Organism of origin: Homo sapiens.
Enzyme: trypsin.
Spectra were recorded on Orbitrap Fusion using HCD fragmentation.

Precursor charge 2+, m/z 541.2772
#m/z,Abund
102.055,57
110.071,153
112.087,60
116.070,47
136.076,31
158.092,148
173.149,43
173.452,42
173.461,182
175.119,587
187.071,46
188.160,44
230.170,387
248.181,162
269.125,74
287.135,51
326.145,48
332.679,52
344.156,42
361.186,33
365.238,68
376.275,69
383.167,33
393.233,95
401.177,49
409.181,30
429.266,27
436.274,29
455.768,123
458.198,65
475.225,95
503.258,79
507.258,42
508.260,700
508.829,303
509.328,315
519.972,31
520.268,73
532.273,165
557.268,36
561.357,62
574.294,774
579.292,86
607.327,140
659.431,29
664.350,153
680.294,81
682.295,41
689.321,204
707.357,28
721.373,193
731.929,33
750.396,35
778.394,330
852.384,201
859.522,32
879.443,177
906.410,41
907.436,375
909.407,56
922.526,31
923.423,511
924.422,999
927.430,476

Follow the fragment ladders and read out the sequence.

The uncharged mass of the precursor at m/z 541.2772 (2+) is 1080.540 Da.

The y series is read from the C-terminus and starts from water plus a proton (19.018):
y1 175.119: +156.101 = R
y? 361.186: +186.067 = a gap, perhaps W, or A + D, or E + G
y? 475.225: +114.039 = a mass that would fit N, or G + G
y? 574.294: +99.069 = V
y? 689.321: +115.027 = D
Beyond the last y ion, up to the whole peptide (MH+): 392.23 = Y with the terminal +229.16

b ions: N-terminus first, starting mass one proton (1.007):
b1 393.233: +392.226 = Y with the terminal +229.16
b2 508.260: +115.027 = D
b3 607.327: +99.067 = V
b4 664.350: +57.023 = G
b5 721.373: +57.023 = G
b6 778.394: +57.021 = G
b7 907.436: +129.042 = E
Last b ion to MH+ minus water: 156.10 = R

Match: [TMT6plex]-YDVGGGER, calculated mass 1080.540 Da.

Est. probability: 0.99
Peak identities: {"imm E": 102.055, "imm R-NH3": 112.087, "imm Y": 136.076, "y1-NH3": 158.092, "y1": 175.119, "int(GE)": 187.071, "cleaved tag": 230.170, "y2-NH3": 287.135, "y3-NH3": 344.156, "y3": 361.186, "a1": 365.238, "b1": 393.233, "y4-NH3": 401.177, "y5-NH3": 458.198, "y5": 475.225, "b2": 508.260, "parent-H2O^2+": 532.273, "y6-NH3": 557.268, "y6": 574.294, "b3": 607.327, "b4": 664.350, "y7": 689.321, "b5": 721.373, "a6": 750.396, "b6": 778.394, "a7": 879.443, "b7": 907.436}